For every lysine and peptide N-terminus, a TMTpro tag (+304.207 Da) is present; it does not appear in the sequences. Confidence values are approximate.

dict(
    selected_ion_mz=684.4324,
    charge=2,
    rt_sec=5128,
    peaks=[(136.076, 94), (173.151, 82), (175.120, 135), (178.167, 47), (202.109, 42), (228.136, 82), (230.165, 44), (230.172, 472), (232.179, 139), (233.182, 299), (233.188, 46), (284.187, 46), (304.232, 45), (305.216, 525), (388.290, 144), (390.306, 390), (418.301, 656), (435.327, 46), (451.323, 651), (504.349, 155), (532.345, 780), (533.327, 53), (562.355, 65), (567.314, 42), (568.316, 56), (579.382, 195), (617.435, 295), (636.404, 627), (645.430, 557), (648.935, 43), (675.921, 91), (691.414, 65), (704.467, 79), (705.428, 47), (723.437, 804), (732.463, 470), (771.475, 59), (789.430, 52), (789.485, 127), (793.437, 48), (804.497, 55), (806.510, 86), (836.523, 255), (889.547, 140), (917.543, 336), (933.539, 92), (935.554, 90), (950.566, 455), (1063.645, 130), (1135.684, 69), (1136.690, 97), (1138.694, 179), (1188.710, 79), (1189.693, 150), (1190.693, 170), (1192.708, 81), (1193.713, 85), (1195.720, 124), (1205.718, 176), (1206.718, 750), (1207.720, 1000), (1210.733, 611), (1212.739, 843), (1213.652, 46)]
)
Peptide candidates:
* INLSGQK, probability 85%
* LNLSGQK, probability 15%
These differ only by I and L, which have the same mass.
Chemical formula: C48[13C]14H108N12[15N]4O17
Calculated monoisotopic mass: 1366.8429 Da
Matched intensity: 54%
Bonds covered: 6 of 6
Residues the ladder does not order: none
Ion assignments (top candidate): 228.136 is int. NL | 305.216 is tag ion | 390.306 is a1 | 418.301 is b1 | 451.323 is y1 | 504.349 is a2 | 532.345 is b2 | 562.355 is y2-NH3 | 579.382 is y2 | 617.435 is a3 | 636.404 is y3 | 645.430 is b3 | 675.921 is parent-NH3^2+ | 704.467 is a4 | 705.428 is y4-H2O | 723.437 is y4 | 732.463 is b4 | 771.475 is b5-H2O | 789.485 is b5 | 836.523 is y5 | 889.547 is a6 | 917.543 is b6 | 933.539 is y6-NH3 | 950.566 is y6

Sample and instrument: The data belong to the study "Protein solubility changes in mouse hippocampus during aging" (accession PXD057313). Source organism: Mus musculus. Conditions of this sample: run type: fraction series; material: hippocampus; fraction: 20. Cleaved with trypsin. Run on Orbitrap Exploris 480, fragmented with HCD.